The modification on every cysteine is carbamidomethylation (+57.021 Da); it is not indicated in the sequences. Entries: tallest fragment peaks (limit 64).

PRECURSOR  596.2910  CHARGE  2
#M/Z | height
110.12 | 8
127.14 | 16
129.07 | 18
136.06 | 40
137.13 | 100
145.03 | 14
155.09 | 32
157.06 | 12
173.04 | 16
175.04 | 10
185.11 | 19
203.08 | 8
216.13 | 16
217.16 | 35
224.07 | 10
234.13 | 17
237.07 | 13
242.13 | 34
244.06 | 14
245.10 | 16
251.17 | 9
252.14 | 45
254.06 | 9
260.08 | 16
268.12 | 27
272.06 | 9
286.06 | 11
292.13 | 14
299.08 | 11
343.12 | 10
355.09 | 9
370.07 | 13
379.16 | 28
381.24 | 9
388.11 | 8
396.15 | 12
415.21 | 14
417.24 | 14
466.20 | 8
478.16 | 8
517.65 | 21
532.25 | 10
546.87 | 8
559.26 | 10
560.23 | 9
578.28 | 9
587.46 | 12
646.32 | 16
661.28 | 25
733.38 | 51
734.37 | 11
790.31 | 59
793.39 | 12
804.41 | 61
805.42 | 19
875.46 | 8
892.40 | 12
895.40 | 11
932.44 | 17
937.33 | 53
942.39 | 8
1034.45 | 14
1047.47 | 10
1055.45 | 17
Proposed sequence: GSDGAASSYQLK[Label:13C(6)15N(2)]
Probability: 0.99
PTMs: a heavy SILAC label on K12; Formula: C43[13C]6H78N12[15N]2O20; Calculated monoisotopic mass: 1190.5659 Da; Precursor mass error: +1.3 ppm; Explained intensity: 46%; Cleavages seen: 10 of 11; From protein: Dynactin subunit 1 (DCTN1, Q14203); Organism: Homo sapiens; Precursor neutral mass: 1190.567 Da
Marked peaks: 137.13 is y1-H2O | 804.41 is y7 | 733.38 is y6 | 136.06 is imm Y | 242.13 is b3-H2O | 155.09 is y1 | 379.16 is y3-NH3 | 268.12 is y2 | 805.42 is y7 iso1 | 932.44 is y9 | 646.32 is y5 | 260.08 is b3 | 145.03 is b2 | 370.07 is b5-H2O | 396.15 is y3 | 587.46 is prec-H2O^2+ | 734.37 is y6 iso1 | 299.08 is b4-H2O | 1047.47 is y10 | 559.26 is y4 | 251.17 is y2-NH3 | 875.46 is y8 | 388.11 is b5

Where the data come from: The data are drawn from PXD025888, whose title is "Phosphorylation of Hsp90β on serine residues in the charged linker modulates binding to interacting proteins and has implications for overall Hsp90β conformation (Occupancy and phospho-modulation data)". The analysed material came from Homo sapiens. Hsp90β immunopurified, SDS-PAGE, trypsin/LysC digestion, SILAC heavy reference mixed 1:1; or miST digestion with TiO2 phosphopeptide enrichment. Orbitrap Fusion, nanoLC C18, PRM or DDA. Instrument for these spectra: Orbitrap Fusion. Fragment masses are of low resolution, good to about 0.5 m/z.